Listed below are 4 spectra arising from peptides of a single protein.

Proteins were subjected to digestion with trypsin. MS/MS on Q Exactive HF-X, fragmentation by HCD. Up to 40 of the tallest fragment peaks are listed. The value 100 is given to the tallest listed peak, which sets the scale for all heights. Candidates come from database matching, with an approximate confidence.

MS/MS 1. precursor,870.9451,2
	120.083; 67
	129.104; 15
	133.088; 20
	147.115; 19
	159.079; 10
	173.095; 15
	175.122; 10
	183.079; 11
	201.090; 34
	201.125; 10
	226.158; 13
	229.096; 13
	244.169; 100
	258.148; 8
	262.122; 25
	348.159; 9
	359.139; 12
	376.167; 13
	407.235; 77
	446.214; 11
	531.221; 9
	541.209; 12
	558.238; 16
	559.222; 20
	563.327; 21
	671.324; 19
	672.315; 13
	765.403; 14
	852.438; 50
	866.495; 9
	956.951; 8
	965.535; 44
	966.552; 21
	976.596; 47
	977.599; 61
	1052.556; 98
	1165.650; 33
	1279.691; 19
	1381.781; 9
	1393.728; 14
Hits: {"EAFNNLSLSW(ox)GVYPK": "90%"}
Peak assignments: 120.08 = imm(F), 129.10 = y(1)-H2O, 147.12 = y(1), 173.10 = a(2), 183.08 = b(2)-H2O, 201.09 = b(2), 201.13 = int. LS, 226.16 = y(2)-H2O, 229.10 = int. NN, 244.17 = y(2), 262.12 = int. FN, 348.16 = b(3), 376.17 = int. FNN, 407.24 = y(3), 558.24 = b(5)-H2O, 559.22 = b(5)-NH3, 563.33 = y(5), 671.32 = b(6)-H2O, 672.32 = b(6)-NH3, 765.40 = y(6), 852.44 = y(7), 1052.56 = y(9), 1165.65 = y(10), 1279.69 = y(11), 1393.73 = y(12)

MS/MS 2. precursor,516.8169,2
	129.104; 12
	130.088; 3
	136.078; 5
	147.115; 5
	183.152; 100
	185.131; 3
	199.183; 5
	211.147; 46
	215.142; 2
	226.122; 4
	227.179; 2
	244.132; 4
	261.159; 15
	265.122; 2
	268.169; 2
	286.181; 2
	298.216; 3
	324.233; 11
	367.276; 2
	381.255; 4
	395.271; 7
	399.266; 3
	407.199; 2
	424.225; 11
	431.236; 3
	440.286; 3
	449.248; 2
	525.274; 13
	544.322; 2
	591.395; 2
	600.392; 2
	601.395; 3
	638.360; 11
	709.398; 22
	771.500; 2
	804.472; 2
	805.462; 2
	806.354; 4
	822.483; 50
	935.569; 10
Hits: {"PILALTYNK": "99%"}
Peak assignments: 129.10 = y(1)-H2O, 130.09 = y(1)-NH3, 136.08 = imm(Y), 147.12 = y(1), 183.15 = a(2), 185.13 = int. LA, 199.18 = int. IL-CO, 211.15 = b(2), 215.14 = int. LT, 227.18 = int. IL, 244.13 = y(2)-NH3, 261.16 = y(2), 265.12 = int. TY, 268.17 = int. ALT-H2O, 286.18 = int. ALT, 298.22 = int. ILA, 324.23 = b(3), 367.28 = a(4), 395.27 = b(4), 399.27 = int. LALT, 407.20 = y(3)-NH3, 424.23 = y(3), 449.25 = int. ALTY, 525.27 = y(4), 591.40 = b(6)-H2O, 638.36 = y(5), 709.40 = y(6), 804.47 = y(7)-H2O, 805.46 = y(7)-NH3, 822.48 = y(7), 935.57 = y(8)

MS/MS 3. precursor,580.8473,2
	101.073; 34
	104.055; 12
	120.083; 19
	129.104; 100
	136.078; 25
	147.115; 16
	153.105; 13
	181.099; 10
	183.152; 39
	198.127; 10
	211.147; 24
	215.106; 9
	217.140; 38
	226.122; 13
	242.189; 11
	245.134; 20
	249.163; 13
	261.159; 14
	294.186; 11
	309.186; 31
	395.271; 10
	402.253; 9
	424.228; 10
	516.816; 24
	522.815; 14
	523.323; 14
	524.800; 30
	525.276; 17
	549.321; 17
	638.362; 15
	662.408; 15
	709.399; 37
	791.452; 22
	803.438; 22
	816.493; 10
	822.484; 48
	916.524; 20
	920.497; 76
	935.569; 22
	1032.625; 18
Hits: {"(cam)-APILALTYNK": "85%"}
Peak assignments: 101.07 = a(1), 129.10 = y(1)-H2O, 136.08 = imm(Y), 147.12 = y(1), 198.13 = a(2), 226.12 = b(2), 261.16 = y(2), 395.27 = int. PILA, 424.23 = y(3), 516.82 = y(9)++, 525.28 = y(4), 638.36 = y(5), 709.40 = y(6), 822.48 = y(7), 935.57 = y(8), 1032.63 = y(9)

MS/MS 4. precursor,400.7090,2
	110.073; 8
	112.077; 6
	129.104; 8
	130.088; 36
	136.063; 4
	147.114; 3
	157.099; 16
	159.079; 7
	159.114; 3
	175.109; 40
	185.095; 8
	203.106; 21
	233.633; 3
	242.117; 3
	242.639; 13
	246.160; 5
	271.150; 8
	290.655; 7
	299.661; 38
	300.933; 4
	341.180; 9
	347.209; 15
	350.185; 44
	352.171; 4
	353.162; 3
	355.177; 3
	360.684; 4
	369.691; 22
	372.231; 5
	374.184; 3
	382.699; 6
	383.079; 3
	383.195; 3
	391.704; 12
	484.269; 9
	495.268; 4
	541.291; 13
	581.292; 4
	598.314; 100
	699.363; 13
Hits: {"TTGGHTAR": "99%"}
Peak assignments: 110.07 = imm(H), 159.08 = int. TG, 175.11 = a(2), 185.10 = b(2)-H2O, 203.11 = b(2), 233.63 = y(4)-H2O++, 242.12 = b(3)-H2O, 242.64 = y(4)++, 246.16 = y(2), 271.15 = y(5)++, 290.66 = y(6)-H2O++, 299.66 = y(6)++, 341.18 = y(7)-H2O++, 347.21 = y(3), 350.19 = y(7)++, 353.16 = int. TGGH, 391.70 = parent-H2O++, 484.27 = y(4), 541.29 = y(5), 581.29 = y(6)-NH3, 598.31 = y(6), 699.36 = y(7)

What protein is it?
Pyruvate kinase (pyk, A0A1D2LXA8, Brochothrix thermosphacta).

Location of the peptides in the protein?
TTGGHTAR (380-387), APILALTYNK (396-405), PILALTYNK (397-405), EAFNNLSLSWGVYPK (406-420).

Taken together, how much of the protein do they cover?
That is 33 of 474 residues, so 7%.